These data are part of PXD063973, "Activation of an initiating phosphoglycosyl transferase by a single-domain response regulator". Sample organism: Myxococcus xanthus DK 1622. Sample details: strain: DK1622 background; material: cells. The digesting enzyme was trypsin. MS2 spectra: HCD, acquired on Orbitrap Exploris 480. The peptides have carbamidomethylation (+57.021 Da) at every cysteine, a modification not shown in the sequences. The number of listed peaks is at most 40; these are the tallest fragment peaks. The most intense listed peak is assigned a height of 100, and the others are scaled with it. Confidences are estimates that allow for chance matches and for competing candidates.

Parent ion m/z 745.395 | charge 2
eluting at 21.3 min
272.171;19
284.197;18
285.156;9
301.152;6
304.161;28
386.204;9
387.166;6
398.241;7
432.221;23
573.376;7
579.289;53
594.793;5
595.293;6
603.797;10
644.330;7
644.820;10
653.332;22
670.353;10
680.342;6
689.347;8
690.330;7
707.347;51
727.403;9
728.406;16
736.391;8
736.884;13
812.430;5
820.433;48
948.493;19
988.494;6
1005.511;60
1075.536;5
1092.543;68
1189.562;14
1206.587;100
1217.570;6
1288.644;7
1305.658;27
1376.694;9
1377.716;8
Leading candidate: IAVNSGQLQFQRE (confident, 99%)
Molecular formula: C64H104N20O21
Calculated mass: 1488.7685 Da
Intensity explained: 87%
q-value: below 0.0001
Protein's organism: Myxococcus xanthus
Precursor neutral mass: 1488.775 Da
Residues whose order the peaks leave open: R12-E13
Fragment annotation: 284.20: b3 | 285.16: int(AVN) | 301.15: int(VNS) | 304.16: y2 | 386.20: int(SGQL) | 387.17: int(NSGQ) | 398.24: b4 | 432.22: y3 | 579.29: y4 | 594.79: y10-H2O^2+ | 595.29: y10-H2O^2+ 13C | 603.80: y10^2+ | 644.33: y11-H2O^2+ | 644.82: y11-NH3^2+ | 653.33: y11^2+ | 670.35: b7 | 680.34: y12-NH3^2+ | 707.35: y5 | 736.39: parent-H2O^2+ | 736.88: parent-NH3^2+ | 820.43: y6 | 948.49: y7 | 988.49: y8-NH3 | 1005.51: y8 | 1092.54: y9 | 1189.56: y10-NH3 | 1206.59: y10 | 1305.66: y11 | 1376.69: y12